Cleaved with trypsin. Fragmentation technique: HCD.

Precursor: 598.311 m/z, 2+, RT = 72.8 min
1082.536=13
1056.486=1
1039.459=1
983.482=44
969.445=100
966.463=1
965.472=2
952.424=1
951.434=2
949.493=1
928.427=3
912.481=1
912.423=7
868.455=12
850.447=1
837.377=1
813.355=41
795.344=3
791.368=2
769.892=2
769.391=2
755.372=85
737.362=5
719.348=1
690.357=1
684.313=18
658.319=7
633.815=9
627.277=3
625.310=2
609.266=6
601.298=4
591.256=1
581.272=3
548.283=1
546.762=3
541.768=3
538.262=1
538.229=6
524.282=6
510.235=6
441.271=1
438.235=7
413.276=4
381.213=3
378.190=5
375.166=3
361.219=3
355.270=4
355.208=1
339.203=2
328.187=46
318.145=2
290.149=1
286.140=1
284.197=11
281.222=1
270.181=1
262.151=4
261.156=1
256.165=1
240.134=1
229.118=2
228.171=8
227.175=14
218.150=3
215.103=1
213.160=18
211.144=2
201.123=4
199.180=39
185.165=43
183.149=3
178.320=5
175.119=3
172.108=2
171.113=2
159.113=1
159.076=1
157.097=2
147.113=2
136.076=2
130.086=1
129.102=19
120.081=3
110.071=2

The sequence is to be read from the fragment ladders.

With a charge of 2+, the precursor at m/z 598.311 amounts to 1194.607 Da as a neutral molecule.

From a start of water plus a proton (19.018), the y ions read from the C-terminal end:
y1 175.119: +156.101 = R
y2 262.151: +87.032 = S
y3 361.219: +99.068 = V
y4 524.282: +163.063 = Y
y5 684.313: +160.031 = C(+57.02)
y6 813.355: +129.042 = E
y7 912.423: +99.068 = V
y8 969.445: +57.022 = G
y9 1082.536: +113.091 = L/I
MH+ - last y ion: 113.08 = L/I

b ladder, read from the N-terminal end, beginning with a proton (1.007):
b2 227.175: +226.168 = a gap consistent with L/I + L/I
b3 284.197: +57.022 = G

Calculated mass 1194.607 Da; matched peptide LLGVEC(+57.02)YVSR. Caveat: nothing in these steps tells L from I.

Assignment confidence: 99%
Identified fragments: 136.076 -> Imm-Y, 175.119 -> y1, 199.180 -> a2, 227.175 -> b2, 262.151 -> y2, 270.181 -> int. LGV, 284.197 -> b3, 286.140 -> int. GVE, 361.219 -> y3, 524.282 -> y4, 541.768 -> y9^2, 684.313 -> y5, 795.344 -> y6-H2O, 813.355 -> y6, 912.423 -> y7, 951.434 -> y8-H2O, 952.424 -> y8-NH3, 969.445 -> y8, 1082.536 -> y9
Probably co-isolated: LVDLPGYGYAK, charge 2, m/z 598.32; its peaks: 147.113 -> y1, 213.160 -> b2, 218.150 -> y2, 328.187 -> b3, 381.213 -> y3, 438.235 -> y4, 441.271 -> b4, 601.298 -> y5, 658.319 -> y6, 755.372 -> y7, 868.455 -> y8, 983.482 -> y9